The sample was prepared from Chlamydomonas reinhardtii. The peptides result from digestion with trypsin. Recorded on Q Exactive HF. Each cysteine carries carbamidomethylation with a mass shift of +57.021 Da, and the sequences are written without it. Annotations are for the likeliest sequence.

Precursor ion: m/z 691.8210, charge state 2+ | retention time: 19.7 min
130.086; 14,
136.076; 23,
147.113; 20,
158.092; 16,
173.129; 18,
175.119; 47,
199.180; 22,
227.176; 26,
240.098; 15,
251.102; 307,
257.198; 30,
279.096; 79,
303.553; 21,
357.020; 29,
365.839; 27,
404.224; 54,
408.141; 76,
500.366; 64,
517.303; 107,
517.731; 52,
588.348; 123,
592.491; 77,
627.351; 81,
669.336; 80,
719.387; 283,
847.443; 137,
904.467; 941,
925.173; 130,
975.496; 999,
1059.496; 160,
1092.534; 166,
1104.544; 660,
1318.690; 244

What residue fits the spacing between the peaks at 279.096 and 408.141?
The step is 129.045; glutamate (E) has residue mass 129.043 and matches it.

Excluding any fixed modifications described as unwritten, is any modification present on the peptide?
Negative.

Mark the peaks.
{"y1": 175.119, "y3": 404.224, "y4": 517.303, "y5": 588.348, "y6": 719.387, "y7": 847.443, "y8": 904.467, "y9": 975.496, "y10": 1104.544, "b2": 279.096, "b3": 408.141, "y1-17": 158.092, "a2": 251.102, "imm Y": 136.076}

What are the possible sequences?
DYEAGQMALTQR
Match confidence: 99%